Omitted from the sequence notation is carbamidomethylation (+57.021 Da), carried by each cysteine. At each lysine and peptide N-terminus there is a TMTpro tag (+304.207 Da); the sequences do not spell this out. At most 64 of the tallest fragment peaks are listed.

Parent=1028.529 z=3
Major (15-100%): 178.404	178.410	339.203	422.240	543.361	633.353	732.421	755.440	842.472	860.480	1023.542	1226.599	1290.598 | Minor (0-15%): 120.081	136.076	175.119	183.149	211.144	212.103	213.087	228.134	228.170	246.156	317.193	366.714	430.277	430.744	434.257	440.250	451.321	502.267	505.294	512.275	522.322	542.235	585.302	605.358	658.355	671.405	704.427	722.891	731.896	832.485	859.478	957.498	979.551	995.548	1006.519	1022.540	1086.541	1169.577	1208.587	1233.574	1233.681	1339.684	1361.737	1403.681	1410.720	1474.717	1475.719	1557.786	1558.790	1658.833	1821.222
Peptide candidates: {"EAQVQYPLQTFAIGM[+15.9949]EDSPDLLAAR": "confident, 99%"}
Molecular formula: C130[13C]7H216N32[15N]2O44S
Share of listed intensity explained: 75%
Taxon: Homo sapiens
Order taken from the database: P7-L8, T10-F11, P19-D20
Fragment ions: 120.081 (imm(F)), 136.076 (imm(Y)), 175.119 (y1+), 183.149 (internal PL-CO), 211.144 (internal PL), 213.087 (internal PD), 228.134 (internal QV), 246.156 (y2+), 317.193 (y3+), 339.203 (internal PLQ), 430.277 (y4+), 434.257 (b1+), 440.250 (internal PLQT), 502.267 (internal QYPL), 505.294 (b2+), 543.361 (y5+), 605.358 (a3+), 633.353 (b3+), 658.355 (internal PLQTFA), 704.427 (a4+), 732.421 (b4+), 755.440 (y7+), 832.485 (a5+), 842.472 (y8+), 860.480 (b5+), 957.498 (y9+), 995.548 (a6+), 1006.519 (b6-NH3+), 1023.542 (b6+), 1086.541 (y10+), 1169.577 (y11-CH4SO+), 1226.599 (y12-CH4SO+), 1233.574 (y11+), 1233.681 (b8+), 1290.598 (y12+), 1339.684 (y13-CH4SO+), 1361.737 (b9+), 1403.681 (y13+), 1410.720 (y14-CH4SO+), 1474.717 (y14+), 1475.719 (y14+ 13C), 1557.786 (y15-CH4SO+), 1558.790 (y15-CH4SO+ 13C), 1658.833 (y16-CH4SO+)

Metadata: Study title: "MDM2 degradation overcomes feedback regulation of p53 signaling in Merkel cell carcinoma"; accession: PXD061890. Organism: Homo sapiens. Cleavage enzyme: trypsin. Data were collected with HCD fragmentation on Orbitrap Fusion Lumos.